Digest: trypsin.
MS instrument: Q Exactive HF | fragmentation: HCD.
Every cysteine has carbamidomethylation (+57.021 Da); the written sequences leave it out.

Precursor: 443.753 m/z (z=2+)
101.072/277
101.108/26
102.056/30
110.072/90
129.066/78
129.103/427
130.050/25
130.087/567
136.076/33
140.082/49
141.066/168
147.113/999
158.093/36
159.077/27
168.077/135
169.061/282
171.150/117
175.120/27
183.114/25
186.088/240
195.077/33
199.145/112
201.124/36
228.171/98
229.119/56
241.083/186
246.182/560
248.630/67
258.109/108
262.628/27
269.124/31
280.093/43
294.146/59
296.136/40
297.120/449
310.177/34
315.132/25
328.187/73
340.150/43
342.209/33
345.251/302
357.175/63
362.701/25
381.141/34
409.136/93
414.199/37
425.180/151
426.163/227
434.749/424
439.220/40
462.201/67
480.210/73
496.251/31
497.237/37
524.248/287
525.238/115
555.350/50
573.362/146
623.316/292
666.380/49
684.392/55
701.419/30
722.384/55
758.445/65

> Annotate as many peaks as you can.
147.113 y1 +K, 246.182 y2 +V, 345.251 y3 +V, 573.362 y5 +EV, 701.419 y6 +Q, 758.445 y7 +G, 186.088 b2 +QG, 129.103 y1-18, 130.087 y1-17, 228.171 y2-18, 555.350 y5-18, 684.392 y6-17, 342.209 y6-18^2+, 168.077 b2-18, 169.061 b2-17, 296.136 b3-18, 297.120 b3-17, 425.180 b4-18, 426.163 b4-17, 524.248 b5-18, 623.316 b6-18, 722.384 b7-18, 101.072 a1, 158.093 a2, 434.749 parent-18^2+, 171.150 int(VV-28), 199.145 int(VV), 201.124 int(EV-28), 229.119 int(EV), 258.109 int(QE), 310.177 int(EVV-18), 315.132 int(GQE), 328.187 int(EVV), 357.175 int(QEV), 414.199 int(GQEV), 101.108 imm(K), 102.056 imm(E)

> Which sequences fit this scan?
QGQEVVVK - 99%

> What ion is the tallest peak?
The ion observed at m/z 147.113 is y1. It represents the last residue (K), charge 1+.

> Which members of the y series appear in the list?
y1, y2, y3, y5, y6 and y7.

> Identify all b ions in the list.
b2.